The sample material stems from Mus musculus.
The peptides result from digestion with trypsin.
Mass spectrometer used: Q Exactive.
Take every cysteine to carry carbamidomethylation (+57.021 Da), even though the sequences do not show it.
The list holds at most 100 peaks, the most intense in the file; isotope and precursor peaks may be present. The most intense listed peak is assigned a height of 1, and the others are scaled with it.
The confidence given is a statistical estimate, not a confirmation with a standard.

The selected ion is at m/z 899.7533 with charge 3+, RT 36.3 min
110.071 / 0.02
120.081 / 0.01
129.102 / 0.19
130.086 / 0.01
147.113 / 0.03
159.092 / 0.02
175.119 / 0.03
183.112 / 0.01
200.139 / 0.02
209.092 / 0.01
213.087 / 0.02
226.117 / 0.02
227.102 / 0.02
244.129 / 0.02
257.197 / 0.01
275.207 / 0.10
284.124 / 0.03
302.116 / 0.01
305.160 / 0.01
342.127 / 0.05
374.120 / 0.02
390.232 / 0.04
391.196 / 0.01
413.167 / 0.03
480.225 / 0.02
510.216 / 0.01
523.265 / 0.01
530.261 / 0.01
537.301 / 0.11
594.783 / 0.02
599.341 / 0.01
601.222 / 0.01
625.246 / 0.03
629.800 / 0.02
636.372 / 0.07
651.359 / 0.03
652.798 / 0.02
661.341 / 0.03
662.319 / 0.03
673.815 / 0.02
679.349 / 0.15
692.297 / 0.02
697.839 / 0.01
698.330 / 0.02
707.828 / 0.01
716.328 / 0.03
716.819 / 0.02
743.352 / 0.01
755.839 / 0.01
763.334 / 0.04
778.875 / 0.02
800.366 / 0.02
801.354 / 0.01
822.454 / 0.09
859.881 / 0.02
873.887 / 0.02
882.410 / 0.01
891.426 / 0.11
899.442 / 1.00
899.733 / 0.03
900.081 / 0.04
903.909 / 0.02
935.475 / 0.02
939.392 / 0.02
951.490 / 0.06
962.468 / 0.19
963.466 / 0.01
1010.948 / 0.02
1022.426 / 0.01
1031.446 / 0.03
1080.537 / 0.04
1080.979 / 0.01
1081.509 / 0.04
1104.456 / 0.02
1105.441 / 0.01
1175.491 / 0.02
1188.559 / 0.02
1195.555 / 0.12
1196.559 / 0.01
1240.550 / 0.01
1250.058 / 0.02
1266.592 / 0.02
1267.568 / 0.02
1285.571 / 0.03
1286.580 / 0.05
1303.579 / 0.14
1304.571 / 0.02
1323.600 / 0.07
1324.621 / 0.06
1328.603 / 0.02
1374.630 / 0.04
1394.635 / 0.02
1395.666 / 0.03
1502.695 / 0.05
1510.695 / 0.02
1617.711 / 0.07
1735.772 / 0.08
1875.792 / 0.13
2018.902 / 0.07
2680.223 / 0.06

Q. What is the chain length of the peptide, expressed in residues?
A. Number of residues: 25.

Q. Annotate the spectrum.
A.
- y1+, 147.113
- y2+, 275.207
- y3+, 390.232
- y4+, 537.301
- y5+, 636.372
- y6+, 822.454
- y7+, 951.490
- y8+, 1080.537
- y9+, 1195.555
- y10+, 1266.592
- y11+, 1323.600
- y11++, 662.319
- y12+, 1394.635
- y12++, 697.839
- y15+, 1735.772
- y16++, 903.909
- y18+, 2018.902
- b2+, 200.139
- b7+, 679.349
- b9+, 891.426
- b10+, 962.468
- b11++, 530.261
- b12+, 1188.559
- b12++, 594.783
- b13+, 1303.579
- b14+, 1374.630
- b15++, 716.328
- b16+, 1502.695
- b17+, 1617.711
- b18++, 873.887
- b19+, 1875.792
- b20++, 1031.446
- b21++, 1080.979
- y1-H2O+, 129.102
- y1-NH3+, 130.086
- y2-H2O+, 257.197
- y15-NH3++, 859.881
- y23-H2O++, 1240.550
- b2-NH3+, 183.112
- b7-H2O+, 661.341
- b13-H2O+, 1285.571
- b13-NH3+, 1286.580
- b15-NH3++, 707.828
- b17-H2O++, 800.366
- b20-H2O++, 1022.426
- b24-NH3++, 1267.568
- a7+, 651.359
- PE-H2O internal, 209.092
- PD internal, 213.087
- PE internal, 227.102
- DK internal, 244.129
- PDA internal, 284.124
- PED internal, 342.127
- DEE internal, 374.120
- FDK internal, 391.196
- DAPE internal, 413.167
- PDAPE internal, 510.216
- PDAPED internal, 625.246
- immonium H, 110.071
- immonium F, 120.081
- immonium W, 159.092
- b10+ M+1, 963.466
- y9+ M+1, 1196.559
- b13+ M+1, 1304.571

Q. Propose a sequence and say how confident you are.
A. KASTGPHPDAPEDAGADEEWVFDKK
Match probability: 0.99

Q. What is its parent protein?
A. Myosin-binding protein C, cardiac-type (Mybpc3, Q3UIK0), residues 696 to 720.

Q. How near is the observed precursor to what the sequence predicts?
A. Computed m/z 899.7524, giving +1.0 ppm error.

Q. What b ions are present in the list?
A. b2, b7, b9, b10, b11, b12, b13, b14, b15, b16, b17, b18, b19, b20 and b21.

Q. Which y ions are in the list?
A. y1, y2, y3, y4, y5, y6, y7, y8, y9, y10, y11, y12, y15, y16 and y18.